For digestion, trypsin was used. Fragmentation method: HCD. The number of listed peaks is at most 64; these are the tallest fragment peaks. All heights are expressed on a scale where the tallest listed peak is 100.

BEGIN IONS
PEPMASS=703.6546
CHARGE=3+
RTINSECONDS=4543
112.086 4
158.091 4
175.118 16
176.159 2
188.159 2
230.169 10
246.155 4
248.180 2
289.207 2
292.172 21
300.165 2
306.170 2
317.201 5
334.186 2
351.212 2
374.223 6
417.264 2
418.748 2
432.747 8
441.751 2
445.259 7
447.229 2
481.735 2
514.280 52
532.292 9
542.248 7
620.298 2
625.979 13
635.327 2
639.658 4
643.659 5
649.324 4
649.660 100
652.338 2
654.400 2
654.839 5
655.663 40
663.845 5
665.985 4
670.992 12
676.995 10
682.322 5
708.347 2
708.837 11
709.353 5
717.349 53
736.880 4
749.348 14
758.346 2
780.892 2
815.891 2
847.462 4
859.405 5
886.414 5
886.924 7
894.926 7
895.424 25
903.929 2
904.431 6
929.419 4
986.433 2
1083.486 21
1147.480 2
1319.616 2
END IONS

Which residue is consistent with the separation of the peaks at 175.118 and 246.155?
Between the peaks lies a gap of 71.037, matching alanine (A), for which the residue mass is 71.037.

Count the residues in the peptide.
Length: 21 residues.

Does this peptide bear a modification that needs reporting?
Yes, it bears a TMT 6/10/11-plex tag on the N-terminus, phosphorylation on S4 and oxidation on M17.

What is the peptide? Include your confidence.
{"[TMT6plex]-SGAS[Phospho]PPRPGGGGGGGGM[Oxidation]NSAR": "99%"}

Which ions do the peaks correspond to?
175.118 is y1; 246.155 is y2; 447.229 is y4; 1147.480 is y14; 749.348 is y17++; 317.201 is b1; 374.223 is b2; 445.259 is b3; 481.735 is b7++; 758.346 is b16++; 158.091 is y1-NH3; 929.419 is y12-CH4SO; 986.433 is y13-CH4SO; 1083.486 is y14-CH4SO; 717.349 is y17-CH4SO++; 514.280 is b4-H3PO4; 432.747 is b7-H3PO4++; 652.338 is b14-H3PO4++; 709.353 is b16-H3PO4++; 289.207 is a1; 417.264 is a3; 670.992 is precursor-H3PO4+++; 682.322 is precursor-CH4SO+++; 351.212 is int PPR; 112.086 is immonium R-NH3; 230.169 is whole tag

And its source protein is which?
Oxysterol binding protein (CHLRE_16g670050v5, A0A2K3CUA5), residues 411 to 431.